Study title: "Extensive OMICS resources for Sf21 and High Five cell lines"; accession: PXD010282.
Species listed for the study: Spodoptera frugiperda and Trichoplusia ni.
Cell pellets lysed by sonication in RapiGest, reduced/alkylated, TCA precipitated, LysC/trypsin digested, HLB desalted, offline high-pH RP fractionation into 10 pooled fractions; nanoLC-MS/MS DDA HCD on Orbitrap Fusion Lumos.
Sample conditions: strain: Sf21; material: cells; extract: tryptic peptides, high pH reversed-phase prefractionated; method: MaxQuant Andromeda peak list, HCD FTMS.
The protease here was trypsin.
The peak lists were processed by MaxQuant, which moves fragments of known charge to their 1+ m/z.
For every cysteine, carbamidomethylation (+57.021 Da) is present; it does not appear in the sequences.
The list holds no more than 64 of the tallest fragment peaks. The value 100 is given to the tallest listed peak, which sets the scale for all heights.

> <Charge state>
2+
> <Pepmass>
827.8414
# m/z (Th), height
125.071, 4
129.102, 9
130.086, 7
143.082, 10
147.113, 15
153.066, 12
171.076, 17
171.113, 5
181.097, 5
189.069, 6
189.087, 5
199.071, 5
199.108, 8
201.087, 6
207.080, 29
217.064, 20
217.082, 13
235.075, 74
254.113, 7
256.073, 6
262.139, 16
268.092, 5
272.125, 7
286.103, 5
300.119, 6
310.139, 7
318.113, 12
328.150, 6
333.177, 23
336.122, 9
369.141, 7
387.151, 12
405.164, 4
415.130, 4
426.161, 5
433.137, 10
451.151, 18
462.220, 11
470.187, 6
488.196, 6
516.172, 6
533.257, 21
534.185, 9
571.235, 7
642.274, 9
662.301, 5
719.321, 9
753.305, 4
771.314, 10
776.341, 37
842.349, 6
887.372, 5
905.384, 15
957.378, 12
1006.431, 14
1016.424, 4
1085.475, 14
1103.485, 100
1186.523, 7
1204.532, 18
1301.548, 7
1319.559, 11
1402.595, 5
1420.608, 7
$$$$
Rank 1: M(+15.99)STDTPTEGGEAEADK (near certain)
Mods: oxidation on M1
Mass error: +0.4 ppm
Bond coverage: 14 of 15
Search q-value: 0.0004
Measured neutral mass: 1653.668 Da
Residues whose order the peaks leave open: M1-S2
Peak labels:
147.113: y1+
262.139: y2+
333.177: y3+
462.220: y4+
533.257: y5+
662.301: y6+
719.321: y7+
776.341: y8+
905.384: y9+
1006.431: y10+
1103.485: y11+
1204.532: y12+
1319.559: y13+
1420.608: y14+
235.075: b2+
336.122: b3+
451.151: b4+
129.102: y1-H2O+
130.086: y1-NH3+
887.372: y9-H2O+
1085.475: y11-H2O+
1186.523: y12-H2O+
1301.548: y13-H2O+
1402.595: y14-H2O+
171.076: b2-CH4SO+
217.064: b2-H2O+
272.125: b3-CH4SO+
318.113: b3-H2O+
387.151: b4-CH4SO+
433.137: b4-H2O+
488.196: b5-CH4SO+
534.185: b5-H2O+
207.080: a2+
171.113: int(TP-CO)
181.097: int(TP-H2O)
189.087: int(ST)
199.071: int(TD-H2O)
199.108: int(TP)
201.087: int(EA)
217.082: int(TD)
310.139: int(PTE-H2O)
328.150: int(PTE)
405.164: int(STDT)
571.235: int(PTEGGE)